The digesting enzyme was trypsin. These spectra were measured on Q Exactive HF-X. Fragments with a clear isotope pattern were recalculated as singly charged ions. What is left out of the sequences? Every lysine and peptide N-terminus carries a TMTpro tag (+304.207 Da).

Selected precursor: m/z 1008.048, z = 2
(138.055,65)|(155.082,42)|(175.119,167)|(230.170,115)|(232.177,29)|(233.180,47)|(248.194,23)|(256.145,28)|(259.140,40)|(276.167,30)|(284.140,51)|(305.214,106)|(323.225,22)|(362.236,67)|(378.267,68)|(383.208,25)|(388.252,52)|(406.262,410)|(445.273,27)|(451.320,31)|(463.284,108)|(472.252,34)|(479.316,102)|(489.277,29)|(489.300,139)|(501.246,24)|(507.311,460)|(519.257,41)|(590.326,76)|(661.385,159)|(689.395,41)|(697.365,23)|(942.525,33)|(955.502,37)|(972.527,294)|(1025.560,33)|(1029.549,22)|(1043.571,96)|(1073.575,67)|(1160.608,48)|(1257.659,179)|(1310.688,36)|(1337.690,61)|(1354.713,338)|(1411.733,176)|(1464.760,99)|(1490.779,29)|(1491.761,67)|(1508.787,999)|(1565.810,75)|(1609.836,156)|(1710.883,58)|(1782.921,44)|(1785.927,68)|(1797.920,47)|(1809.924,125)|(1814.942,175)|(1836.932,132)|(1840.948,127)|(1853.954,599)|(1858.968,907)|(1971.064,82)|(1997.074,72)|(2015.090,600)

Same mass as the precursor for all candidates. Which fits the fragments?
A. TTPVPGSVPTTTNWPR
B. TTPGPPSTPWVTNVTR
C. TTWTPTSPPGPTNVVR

B = TTPGPPSTPWVTNVTR.

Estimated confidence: 99%
Peaks accounted for: 155.082 = PG internal; 175.119 = y1; 256.145 = PW-CO internal; 259.140 = y2-NH3; 276.167 = y2; 284.140 = PW internal; 305.214 = whole tag; 378.267 = a1; 383.208 = PWV internal; 406.262 = b1; 472.252 = y4-NH3; 479.316 = a2; 489.277 = y4; 489.300 = b2-H2O; 501.246 = WVTN internal; 507.311 = b2; 590.326 = y5; 661.385 = b4; 689.395 = y6; 697.365 = y13-H2O++; 942.525 = b7; 955.502 = y8-NH3; 972.527 = y8; 1025.560 = b8-H2O; 1043.571 = b8; 1073.575 = y9; 1160.608 = y10; 1257.659 = y11; 1337.690 = y12-NH3; 1354.713 = y12; 1411.733 = y13; 1490.779 = y14-H2O; 1491.761 = y14-NH3; 1508.787 = y14; 1609.836 = y15; 2015.090 = p